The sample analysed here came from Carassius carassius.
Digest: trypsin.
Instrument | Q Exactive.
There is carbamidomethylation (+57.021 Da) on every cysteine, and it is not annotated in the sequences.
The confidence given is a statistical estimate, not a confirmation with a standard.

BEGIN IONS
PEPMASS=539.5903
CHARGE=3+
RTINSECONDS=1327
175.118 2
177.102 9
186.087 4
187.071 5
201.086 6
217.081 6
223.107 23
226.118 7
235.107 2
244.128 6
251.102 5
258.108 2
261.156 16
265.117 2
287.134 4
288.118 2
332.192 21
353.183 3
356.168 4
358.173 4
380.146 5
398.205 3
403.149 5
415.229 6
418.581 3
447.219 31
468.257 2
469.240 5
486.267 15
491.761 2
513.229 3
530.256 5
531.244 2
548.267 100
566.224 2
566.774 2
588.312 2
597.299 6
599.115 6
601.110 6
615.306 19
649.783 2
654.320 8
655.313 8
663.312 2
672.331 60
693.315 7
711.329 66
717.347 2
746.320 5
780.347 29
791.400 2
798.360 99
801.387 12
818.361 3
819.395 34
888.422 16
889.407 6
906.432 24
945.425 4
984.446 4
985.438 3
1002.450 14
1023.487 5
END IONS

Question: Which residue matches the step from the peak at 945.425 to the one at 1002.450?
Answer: The observed gap, 57.025, agrees with the residue mass of glycine (G), 57.021.

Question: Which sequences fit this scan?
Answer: KTGQAEGFSYTDANK - secure, 99%

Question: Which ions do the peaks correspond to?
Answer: 186.087 [int(GQ)], 187.071 [int(EG)], 201.086 [int(AE)], 217.081 [int(TD)], 223.107 [int(SY-28)], 235.107 [int(FS)], 244.128 [y2-17], 251.102 [int(SY)], 258.108 [int(AEG)], 261.156 [y2], 265.117 [int(YT)], 287.134 [int(TGQ)], 288.118 [int(TDA)], 332.192 [y3], 356.168 [y6^2+], 358.173 [int(TGQA)], 380.146 [int(YTD)], 398.205 [b4-17], 415.229 [b4], 447.219 [y4], 468.257 [b5-18], 469.240 [b5-17], 486.267 [b5], 530.256 [y5-18], 531.244 [y5-17], 548.267 [y5], 597.299 [b6-18], 615.306 [b6], 654.320 [b7-18], 672.331 [b7], 693.315 [y6-18], 711.329 [y6], 780.347 [y7-18], 791.400 [a8], 798.360 [y7], 801.387 [b8-18], 819.395 [b8], 888.422 [b9-18], 889.407 [b9-17], 906.432 [b9], 945.425 [y8], 984.446 [y9-18], 1002.450 [y9]

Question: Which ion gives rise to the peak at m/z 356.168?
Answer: The m/z 356.168 peak is y6^2+, meaning the last 6 residues (YTDANK), charge 2+.